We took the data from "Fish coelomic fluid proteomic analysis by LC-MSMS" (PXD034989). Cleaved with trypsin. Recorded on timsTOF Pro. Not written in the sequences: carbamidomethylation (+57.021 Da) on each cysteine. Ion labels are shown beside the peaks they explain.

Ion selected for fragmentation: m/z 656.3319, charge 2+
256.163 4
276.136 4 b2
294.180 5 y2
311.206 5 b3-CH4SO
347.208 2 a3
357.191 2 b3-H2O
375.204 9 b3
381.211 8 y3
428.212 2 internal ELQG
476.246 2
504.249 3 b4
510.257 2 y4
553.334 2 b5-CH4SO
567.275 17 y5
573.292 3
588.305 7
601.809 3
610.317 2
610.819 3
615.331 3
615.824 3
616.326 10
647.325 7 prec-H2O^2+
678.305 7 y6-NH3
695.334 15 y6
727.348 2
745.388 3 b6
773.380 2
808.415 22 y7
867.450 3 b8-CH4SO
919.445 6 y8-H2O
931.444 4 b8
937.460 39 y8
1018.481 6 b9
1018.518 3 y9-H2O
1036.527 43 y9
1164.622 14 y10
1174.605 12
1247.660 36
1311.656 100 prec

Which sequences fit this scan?
1. M[Oxidation]KVELQGESFK	near certain, 99%

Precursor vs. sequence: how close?
That is an error of -3.6 ppm, since the calculated m/z is 656.3343.